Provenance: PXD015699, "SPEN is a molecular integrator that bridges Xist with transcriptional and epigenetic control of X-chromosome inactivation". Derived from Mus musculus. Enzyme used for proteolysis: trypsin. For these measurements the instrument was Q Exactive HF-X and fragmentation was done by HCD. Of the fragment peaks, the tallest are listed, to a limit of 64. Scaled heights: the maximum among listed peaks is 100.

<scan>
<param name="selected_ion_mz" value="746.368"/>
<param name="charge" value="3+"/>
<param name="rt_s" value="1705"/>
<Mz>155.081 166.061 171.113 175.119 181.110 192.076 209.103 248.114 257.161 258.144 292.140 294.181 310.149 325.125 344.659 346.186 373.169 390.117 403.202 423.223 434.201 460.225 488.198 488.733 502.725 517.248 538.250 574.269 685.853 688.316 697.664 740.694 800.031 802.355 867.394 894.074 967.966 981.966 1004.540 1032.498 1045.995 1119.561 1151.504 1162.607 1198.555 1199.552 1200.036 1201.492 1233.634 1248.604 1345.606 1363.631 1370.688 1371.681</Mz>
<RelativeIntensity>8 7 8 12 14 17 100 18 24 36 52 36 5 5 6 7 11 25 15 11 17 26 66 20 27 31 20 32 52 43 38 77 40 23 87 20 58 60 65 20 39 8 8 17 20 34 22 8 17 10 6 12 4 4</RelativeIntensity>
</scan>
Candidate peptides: {"REESIHDHAMERPAFGVQK": "90%"}
Modified residues: none | Elemental formula: C95H149N31O30S | Monoisotopic mass: 2236.0807 Da | Matched intensity: 37% | Bond coverage: 5 of 18 | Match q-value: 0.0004 | From protein: RNA binding motif protein 6 (Rbm6, S4R1W5) | Position in protein: 313-331 | Species: Mus musculus
Labelled peaks:
* 1162.61 = y10
* 1233.63 = y11 +A
* 1370.69 = y12 +H
* 685.85 = y12^2+
* 867.39 = b7
* 434.20 = b7^2+
* 502.73 = b8^2+ +H
* 538.25 = b9^2+ +A
* 981.97 = b17^2+
* 1046.00 = b18^2+ +Q
* 257.16 = y2-H2O
* 258.14 = y2-NH3
* 967.97 = y17-NH3^2+
* 740.69 = prec-NH3^3+
* 1371.68 = y12 13C